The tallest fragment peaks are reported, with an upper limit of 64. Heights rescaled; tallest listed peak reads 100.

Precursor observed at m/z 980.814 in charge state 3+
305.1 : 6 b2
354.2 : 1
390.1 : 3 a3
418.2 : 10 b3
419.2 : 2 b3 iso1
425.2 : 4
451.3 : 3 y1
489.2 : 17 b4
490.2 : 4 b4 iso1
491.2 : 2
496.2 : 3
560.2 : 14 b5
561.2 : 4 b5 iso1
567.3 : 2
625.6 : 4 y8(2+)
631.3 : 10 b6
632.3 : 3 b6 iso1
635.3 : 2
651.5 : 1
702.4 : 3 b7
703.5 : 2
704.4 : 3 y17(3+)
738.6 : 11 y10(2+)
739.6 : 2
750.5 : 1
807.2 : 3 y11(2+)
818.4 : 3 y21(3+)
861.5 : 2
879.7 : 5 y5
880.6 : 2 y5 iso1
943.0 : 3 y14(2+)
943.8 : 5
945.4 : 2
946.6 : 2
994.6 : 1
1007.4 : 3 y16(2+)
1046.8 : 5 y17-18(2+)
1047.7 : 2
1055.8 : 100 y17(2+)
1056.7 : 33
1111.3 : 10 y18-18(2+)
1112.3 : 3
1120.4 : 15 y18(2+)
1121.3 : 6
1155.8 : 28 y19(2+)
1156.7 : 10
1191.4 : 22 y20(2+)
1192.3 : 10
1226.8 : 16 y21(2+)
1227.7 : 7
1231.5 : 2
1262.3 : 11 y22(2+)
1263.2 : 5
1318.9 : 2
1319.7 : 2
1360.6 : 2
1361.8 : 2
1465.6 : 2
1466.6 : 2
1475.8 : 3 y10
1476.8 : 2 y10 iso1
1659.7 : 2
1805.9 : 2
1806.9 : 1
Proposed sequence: (ac)-M(ox)DLAAAAEPGAGSQHPEVRDEVAEK(itraq8)
Assignment confidence: high
Modifications: acetylation on the N-terminus, oxidation on M1 and an iTRAQ 8-plex tag on K25; Bonds covered: 14 of 24; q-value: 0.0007; Neutral mass: 2939.420 Da; Residues whose order the peaks leave open: M1-D2, G10-A11, G12-Q14, P16-E17, V18-D20, E21-E24

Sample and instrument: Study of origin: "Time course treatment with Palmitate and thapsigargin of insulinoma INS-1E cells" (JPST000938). Species of origin: Rattus rattus. Experimental condition: material: INS-1E insulinoma cells; strain: INS-1E. Proteolysis: trypsin. The instrument in this experiment was LTQ Orbitrap Velos; ions were fragmented by CID. Low-resolution MS/MS; allow 0.5 m/z on fragment masses.